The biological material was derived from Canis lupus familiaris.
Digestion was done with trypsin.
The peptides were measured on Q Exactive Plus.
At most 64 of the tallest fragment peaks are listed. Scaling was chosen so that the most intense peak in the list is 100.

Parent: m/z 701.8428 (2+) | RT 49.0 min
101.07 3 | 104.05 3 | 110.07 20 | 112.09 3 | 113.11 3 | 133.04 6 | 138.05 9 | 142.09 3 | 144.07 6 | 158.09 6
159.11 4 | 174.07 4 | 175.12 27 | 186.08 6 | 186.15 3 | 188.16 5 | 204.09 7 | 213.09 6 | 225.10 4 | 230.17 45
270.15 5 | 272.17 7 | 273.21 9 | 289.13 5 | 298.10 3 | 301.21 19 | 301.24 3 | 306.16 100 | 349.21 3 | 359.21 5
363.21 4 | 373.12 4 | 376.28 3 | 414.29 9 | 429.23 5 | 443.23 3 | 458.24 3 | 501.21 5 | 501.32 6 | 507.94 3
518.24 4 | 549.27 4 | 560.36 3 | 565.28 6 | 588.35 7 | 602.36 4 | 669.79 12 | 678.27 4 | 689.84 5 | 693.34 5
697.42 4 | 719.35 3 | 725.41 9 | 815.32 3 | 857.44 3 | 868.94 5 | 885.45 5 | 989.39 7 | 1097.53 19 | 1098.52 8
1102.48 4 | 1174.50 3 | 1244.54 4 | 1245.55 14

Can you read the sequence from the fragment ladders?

The 2+ precursor at m/z 701.8428 corresponds to a neutral mass of 1401.671 Da.

y ions: C-terminus first, starting mass water plus a proton (19.018):
y1 175.12: +156.10 = R
y2 306.16: +131.04 = M
y4 518.24: +212.08 = a gap that may be D + P (this step gives no order)
y5 678.27: +160.03 = C(+57.02)
y6 815.32: +137.05 = H
y8 989.39: +174.07 = maybe S + S
y9 1102.48: +113.09 = L/I
Subtract the last y ion from the whole peptide (MH+): 300.20 = A with the terminal +229.16

b-ion series, N-terminus onward, starting at 1.007 (a proton):
b1 301.21: +300.20 = A with the terminal +229.16
b2 414.29: +113.08 = L/I
b3 501.32: +87.03 = S
b4 588.35: +87.03 = S
b5 725.41: +137.06 = H
b6 885.45: +160.04 = C(+57.02)
b8 1097.53: +212.08 = a gap that may be D + P (this step gives no order)
Delta (MH+ - H2O - last b): 287.14 = a gap that may be M + R, or T + W (this step gives no order)

That gives (+229.16)-ALSSHC(+57.02){212.08}MR; these steps do not settle the rest. Each L may be isoleucine.

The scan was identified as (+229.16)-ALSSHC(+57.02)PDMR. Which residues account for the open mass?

- PD: calculated 212.080, observed 212.08
The peptide's calculated mass is 1401.670 Da.

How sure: 0.99
Matched peaks: 104.05: imm. M, 110.07: imm. H, 112.09: imm. R-NH3, 133.04: imm. C(cam), 158.09: y1-NH3+, 175.12: y1+, 213.09: internal-PD, 225.10: internal-SH, 230.17: cleaved tag, 273.21: a1+, 289.13: y2-NH3+, 298.10: internal-HC(+57.02), 301.21: b1+, 306.16: y2+, 363.21: b5++, 373.12: internal-C(+57.02)PD, 414.29: b2+, 443.23: b6++, 501.21: y4-NH3+, 501.32: b3+, 518.24: y4+, 549.27: b8++, 588.35: b4+, 678.27: y5+, 693.34: parent-NH3++, 697.42: a5+, 725.41: b5+, 815.32: y6+, 885.45: b6+, 989.39: y8+, 1097.53: b8+, 1102.48: y9+